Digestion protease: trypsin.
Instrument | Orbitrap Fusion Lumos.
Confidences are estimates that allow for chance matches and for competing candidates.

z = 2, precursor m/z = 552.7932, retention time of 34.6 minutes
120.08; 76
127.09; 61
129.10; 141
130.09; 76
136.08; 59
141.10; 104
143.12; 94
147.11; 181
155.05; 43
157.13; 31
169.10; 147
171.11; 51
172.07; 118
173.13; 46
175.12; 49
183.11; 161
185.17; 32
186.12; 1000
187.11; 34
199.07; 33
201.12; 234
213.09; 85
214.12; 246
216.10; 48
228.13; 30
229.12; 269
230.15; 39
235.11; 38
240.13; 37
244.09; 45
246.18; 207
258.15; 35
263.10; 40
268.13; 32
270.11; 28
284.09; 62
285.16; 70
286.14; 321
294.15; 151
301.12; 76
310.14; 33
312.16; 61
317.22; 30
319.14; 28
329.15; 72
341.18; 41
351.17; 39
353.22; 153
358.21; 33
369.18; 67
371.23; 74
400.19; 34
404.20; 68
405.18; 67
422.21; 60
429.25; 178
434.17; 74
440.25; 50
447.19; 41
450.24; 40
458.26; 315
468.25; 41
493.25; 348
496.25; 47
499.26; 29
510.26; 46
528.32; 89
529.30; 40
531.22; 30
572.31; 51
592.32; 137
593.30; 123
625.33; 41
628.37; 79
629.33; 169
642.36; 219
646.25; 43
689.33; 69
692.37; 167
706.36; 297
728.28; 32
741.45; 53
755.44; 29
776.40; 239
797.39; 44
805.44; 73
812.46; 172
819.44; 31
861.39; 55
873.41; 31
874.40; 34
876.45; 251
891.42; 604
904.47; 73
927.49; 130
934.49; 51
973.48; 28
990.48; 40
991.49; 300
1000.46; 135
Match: LDGLNVAQM[+15.9949]K (confidence 99%)
Chemical formula: C46H81N13O16S
Precursor error: +6.6 ppm
Explained intensity: 36%
Neutral mass: 1103.572 Da
Matched peaks: 147.11 (y(1)), 294.15 (y(2)), 422.21 (y(3)), 493.25 (y(4)), 592.32 (y(5)), 706.36 (y(6)), 819.44 (y(7)), 991.49 (y(9)), 496.25 (y(9)^2), 229.12 (b(2)), 286.14 (b(3)), 129.10 (y(1)-H2O), 130.09 (y(1)-NH3), 230.15 (y(2)-CH4SO), 358.21 (y(3)-CH4SO), 404.20 (y(3)-H2O), 405.18 (y(3)-NH3), 429.25 (y(4)-CH4SO), 528.32 (y(5)-CH4SO), 642.36 (y(6)-CH4SO), 689.33 (y(6)-NH3), 755.44 (y(7)-CH4SO), 812.46 (y(8)-CH4SO), 927.49 (y(9)-CH4SO), 973.48 (y(9)-H2O), 268.13 (b(3)-H2O), 201.12 (a(2)), 258.15 (a(3)), 285.16 (GLN internal), 400.19 (DGLN internal)